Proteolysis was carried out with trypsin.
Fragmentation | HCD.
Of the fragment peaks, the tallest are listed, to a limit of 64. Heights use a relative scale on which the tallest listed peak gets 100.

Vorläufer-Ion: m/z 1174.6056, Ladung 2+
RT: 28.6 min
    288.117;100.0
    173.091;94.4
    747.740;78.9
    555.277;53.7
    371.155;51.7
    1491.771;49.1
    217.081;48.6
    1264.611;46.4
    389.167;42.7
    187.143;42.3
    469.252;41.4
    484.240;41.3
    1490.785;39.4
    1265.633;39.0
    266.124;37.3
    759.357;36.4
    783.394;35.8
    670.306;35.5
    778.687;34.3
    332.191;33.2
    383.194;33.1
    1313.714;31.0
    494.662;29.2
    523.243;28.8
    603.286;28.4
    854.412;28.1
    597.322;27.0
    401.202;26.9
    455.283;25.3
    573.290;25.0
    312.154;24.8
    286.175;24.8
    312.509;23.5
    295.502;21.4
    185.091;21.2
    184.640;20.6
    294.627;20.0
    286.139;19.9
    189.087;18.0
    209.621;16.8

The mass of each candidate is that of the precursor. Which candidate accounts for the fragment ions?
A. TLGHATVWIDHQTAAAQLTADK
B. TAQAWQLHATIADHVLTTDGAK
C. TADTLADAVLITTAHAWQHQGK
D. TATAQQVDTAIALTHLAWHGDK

C
The matched b and y ions number 0 for A, 1 for B, 12 for C and 1 for D.

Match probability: 99%
Annotation: 173.09: b(2), 189.09: int(DT-28), 217.08: int(DT), 266.12: int(QH), 286.14: int(DAV), 286.18: int(TLA), 288.12: b(3), 332.19: y(3), 371.16: b(4)-18, 389.17: b(4), 401.20: int(ADTL), 469.25: y(4), 484.24: b(5)-18, 523.24: int(HAWQ), 555.28: b(6)-18, 573.29: b(6), 597.32: y(5), 670.31: b(7)-18, 759.36: b(8), 783.39: y(6), 854.41: y(7), 1264.61: y(11), 1490.79: y(13)